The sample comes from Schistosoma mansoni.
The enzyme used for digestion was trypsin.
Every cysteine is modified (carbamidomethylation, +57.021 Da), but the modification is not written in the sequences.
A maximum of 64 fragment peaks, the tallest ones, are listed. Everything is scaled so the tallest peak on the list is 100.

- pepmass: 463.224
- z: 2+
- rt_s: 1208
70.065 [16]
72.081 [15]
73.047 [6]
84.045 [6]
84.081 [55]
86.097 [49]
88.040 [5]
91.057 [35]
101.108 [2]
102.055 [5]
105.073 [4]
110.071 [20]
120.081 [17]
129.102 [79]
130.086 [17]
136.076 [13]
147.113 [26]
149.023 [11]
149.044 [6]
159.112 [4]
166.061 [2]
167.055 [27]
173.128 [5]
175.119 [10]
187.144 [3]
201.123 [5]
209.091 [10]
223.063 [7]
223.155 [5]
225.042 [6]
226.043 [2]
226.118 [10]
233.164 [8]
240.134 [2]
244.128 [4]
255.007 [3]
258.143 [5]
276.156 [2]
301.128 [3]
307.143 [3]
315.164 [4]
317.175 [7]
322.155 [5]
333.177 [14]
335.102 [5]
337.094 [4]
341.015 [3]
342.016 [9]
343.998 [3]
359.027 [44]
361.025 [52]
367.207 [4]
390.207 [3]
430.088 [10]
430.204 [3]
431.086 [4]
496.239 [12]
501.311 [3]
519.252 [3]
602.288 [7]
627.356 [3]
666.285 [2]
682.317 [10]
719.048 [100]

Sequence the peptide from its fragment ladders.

The precursor's neutral mass is 924.433 Da, given m/z 463.224 and charge 2+.

The y series goes from the C-terminus, and its starting value is water plus a proton (19.018):
y1 147.113: +128.095 = K
y2 276.156: +129.043 = E
y3 333.177: +57.021 = G
y4 496.239: +163.062 = Y
y5 682.317: +186.078 = W
How far from the last y ion to MH+? 243.12 = a gap that may be D + K, or R + S (this step gives no order)

b-ion series, N-terminus onward, starting at 1.007 (a proton):
b2 244.128: +243.121 = a gap that may be D + K, or G + W, or R + S (this step gives no order)
b3 430.204: +186.076 = W

Result: [gap 243.121]WYGEK, incomplete where a mass is shown.

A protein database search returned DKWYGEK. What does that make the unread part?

243.121 Da is DK, whose residues add up to 243.122.
The peptide's calculated mass is 924.434 Da.

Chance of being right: 0.99
Peak labels: y1 (147.113), y2 (276.156), y3 (333.177), y4 (496.239), y5 (682.317), b2 (244.128), b3 (430.204), y1-H2O (129.102), y1-NH3 (130.086), y2-H2O (258.143), y3-H2O (315.164), b2-H2O (226.118), a1 (88.040), Imm-E-H2O (84.045), Imm-K-NH3 (84.081), Imm-K (101.108), Imm-E (102.055), Imm-Y (136.076)